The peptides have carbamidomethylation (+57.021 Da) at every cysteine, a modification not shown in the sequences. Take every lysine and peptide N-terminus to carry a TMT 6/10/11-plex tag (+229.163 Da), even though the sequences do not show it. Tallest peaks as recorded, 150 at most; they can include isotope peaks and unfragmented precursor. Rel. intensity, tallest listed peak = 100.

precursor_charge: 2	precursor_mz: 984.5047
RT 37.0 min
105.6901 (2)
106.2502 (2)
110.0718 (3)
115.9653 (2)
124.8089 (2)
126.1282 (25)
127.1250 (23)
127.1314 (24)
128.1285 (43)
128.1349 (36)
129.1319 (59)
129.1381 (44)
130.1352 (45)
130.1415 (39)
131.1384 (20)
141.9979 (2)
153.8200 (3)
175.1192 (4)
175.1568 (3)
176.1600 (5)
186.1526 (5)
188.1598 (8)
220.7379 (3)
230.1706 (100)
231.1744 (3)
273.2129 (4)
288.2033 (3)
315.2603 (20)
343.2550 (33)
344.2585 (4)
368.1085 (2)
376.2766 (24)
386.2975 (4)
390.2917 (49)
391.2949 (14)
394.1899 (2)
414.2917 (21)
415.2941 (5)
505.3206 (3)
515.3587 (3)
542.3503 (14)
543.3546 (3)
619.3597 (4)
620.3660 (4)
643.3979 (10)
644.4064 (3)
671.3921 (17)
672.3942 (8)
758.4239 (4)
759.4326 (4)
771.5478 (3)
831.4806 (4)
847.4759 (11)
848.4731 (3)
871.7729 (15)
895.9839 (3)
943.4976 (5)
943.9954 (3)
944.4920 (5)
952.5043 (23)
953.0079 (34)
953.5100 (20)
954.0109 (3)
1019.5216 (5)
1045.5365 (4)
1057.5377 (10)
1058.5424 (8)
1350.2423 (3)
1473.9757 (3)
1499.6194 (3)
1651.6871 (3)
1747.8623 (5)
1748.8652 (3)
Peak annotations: none made
Shortlist: unknown
Observed mass: 1966.995 Da

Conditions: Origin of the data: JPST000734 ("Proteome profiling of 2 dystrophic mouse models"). Taxonomy: Mus musculus. Sample details: strain: C57BL/6 background; material: tibialis anterior muscle; health: mixed: healthy and Duchenne muscular dystrophy models; multiplexed genotypes: wild type, mdx, mdx52 (3 mice each); fraction: IEF fraction 37. Enzymatic digestion was performed using trypsin. Run on Q Exactive, fragmented with HCD.